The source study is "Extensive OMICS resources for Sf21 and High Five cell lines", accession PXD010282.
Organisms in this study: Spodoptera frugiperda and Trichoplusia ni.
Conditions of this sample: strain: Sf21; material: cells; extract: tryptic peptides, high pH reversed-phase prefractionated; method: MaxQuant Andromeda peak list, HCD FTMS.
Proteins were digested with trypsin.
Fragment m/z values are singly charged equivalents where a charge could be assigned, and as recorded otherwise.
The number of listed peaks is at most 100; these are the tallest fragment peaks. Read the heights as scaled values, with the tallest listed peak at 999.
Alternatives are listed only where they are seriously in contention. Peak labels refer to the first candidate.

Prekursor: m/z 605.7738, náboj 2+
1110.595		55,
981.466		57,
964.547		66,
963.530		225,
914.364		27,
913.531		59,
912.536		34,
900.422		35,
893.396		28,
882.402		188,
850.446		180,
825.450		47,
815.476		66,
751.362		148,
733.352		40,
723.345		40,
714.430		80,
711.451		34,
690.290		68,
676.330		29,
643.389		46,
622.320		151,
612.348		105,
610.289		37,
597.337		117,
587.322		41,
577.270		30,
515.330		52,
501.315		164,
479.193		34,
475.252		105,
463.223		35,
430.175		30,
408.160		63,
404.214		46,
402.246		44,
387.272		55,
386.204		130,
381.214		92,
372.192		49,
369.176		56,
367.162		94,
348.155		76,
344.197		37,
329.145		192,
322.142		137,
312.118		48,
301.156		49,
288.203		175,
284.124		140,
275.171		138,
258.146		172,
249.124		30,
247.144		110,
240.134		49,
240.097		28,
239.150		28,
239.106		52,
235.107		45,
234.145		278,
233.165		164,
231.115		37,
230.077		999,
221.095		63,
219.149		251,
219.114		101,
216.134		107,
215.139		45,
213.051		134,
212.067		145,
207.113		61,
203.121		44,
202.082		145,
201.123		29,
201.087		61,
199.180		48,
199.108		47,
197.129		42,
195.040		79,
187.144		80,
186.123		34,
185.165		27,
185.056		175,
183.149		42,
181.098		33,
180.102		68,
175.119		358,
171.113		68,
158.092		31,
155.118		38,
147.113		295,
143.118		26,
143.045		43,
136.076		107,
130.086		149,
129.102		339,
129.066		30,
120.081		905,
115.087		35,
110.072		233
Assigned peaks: y1 +K 147.113; y2 +Q 275.171; y3 +E 404.214; y4 +A 475.252; y5 +F 622.320; y6 +E 751.362; y7 +M 882.402; y8 +V 981.466; b2 +DN 230.077; b3 +V 329.145; y1-H2O 129.102; y1-NH3 130.086; y2-NH3 258.146; y3-H2O 386.204; y6-H2O 733.352; b2-H2O 212.067; b2-NH3 213.051; b3-NH3 312.118; a2 202.082; int. AE 201.087; int. VM-CO 203.121; int. FA 219.114; int. VM 231.115; int. EFA 348.155; int. MEF 408.160; int. MEFA 479.193; imm(F) 120.081
Interpretation: DNVMEFAEQK (very high)
Modified residues: none
Molecular formula: C51H79N13O19S
Explained intensity: 47%
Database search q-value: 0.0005
Neutral mass: 1209.533 Da
Order not shown by the fragments: D1-N2